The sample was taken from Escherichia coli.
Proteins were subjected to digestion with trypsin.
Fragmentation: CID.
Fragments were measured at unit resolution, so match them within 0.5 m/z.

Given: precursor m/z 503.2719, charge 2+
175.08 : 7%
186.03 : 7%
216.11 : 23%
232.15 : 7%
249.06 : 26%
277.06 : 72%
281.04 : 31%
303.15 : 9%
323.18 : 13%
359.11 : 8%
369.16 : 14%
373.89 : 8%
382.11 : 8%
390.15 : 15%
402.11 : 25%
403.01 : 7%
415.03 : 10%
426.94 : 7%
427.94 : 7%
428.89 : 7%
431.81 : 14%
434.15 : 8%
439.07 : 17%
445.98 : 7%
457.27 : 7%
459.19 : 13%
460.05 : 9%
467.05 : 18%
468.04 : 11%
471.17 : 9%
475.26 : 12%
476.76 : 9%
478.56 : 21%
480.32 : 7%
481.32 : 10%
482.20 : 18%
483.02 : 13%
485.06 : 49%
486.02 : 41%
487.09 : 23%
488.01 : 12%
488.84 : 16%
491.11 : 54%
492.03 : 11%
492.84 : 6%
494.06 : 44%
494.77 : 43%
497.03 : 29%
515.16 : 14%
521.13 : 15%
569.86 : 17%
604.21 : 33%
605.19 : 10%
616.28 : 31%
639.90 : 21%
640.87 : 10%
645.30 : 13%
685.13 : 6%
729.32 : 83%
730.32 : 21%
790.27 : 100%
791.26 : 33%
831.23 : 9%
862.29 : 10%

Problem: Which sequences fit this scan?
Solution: FEIEQAIR
ID confidence: near certain, 99%

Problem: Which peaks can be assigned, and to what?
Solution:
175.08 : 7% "y1"
186.03 : 7% "?"
216.11 : 23% "?"
232.15 : 7% "?"
249.06 : 26% "a2"
277.06 : 72% "b2"
281.04 : 31% "?"
303.15 : 9% "?"
323.18 : 13% "?"
359.11 : 8% "y3"
369.16 : 14% "?"
373.89 : 8% "?"
382.11 : 8% "?"
390.15 : 15% "b3"
402.11 : 25% "?"
403.01 : 7% "?"
415.03 : 10% "?"
426.94 : 7% "?"
427.94 : 7% "?"
428.89 : 7% "?"
431.81 : 14% "?"
434.15 : 8% "?"
439.07 : 17% "?"
445.98 : 7% "?"
457.27 : 7% "?"
459.19 : 13% "?"
460.05 : 9% "?"
467.05 : 18% "?"
468.04 : 11% "?"
471.17 : 9% "?"
475.26 : 12% "?"
476.76 : 9% "?"
478.56 : 21% "?"
480.32 : 7% "?"
481.32 : 10% "?"
482.20 : 18% "?"
483.02 : 13% "?"
485.06 : 49% "?"
486.02 : 41% "?"
487.09 : 23% "?"
488.01 : 12% "?"
488.84 : 16% "?"
491.11 : 54% "?"
492.03 : 11% "?"
492.84 : 6% "?"
494.06 : 44% "prec-H2O²⁺"
494.77 : 43% "?"
497.03 : 29% "?"
515.16 : 14% "?"
521.13 : 15% "?"
569.86 : 17% "?"
604.21 : 33% "?"
605.19 : 10% "?"
616.28 : 31% "y5"
639.90 : 21% "?"
640.87 : 10% "?"
645.30 : 13% "?"
685.13 : 6% "?"
729.32 : 83% "y6"
730.32 : 21% "y6 13C"
790.27 : 100% "?"
791.26 : 33% "?"
831.23 : 9% "b7"
862.29 : 10% "?"

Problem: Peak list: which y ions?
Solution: y1, y3, y5 and y6.

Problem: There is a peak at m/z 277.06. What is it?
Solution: m/z 277.06 is assigned as b2, that is, the first 2 residues (FE), charge 1+.

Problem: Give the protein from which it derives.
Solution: Inner membrane transport protein YajR (yajR, P77726), residues 445 to 452.

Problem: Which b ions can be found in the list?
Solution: b2, b3 and b7.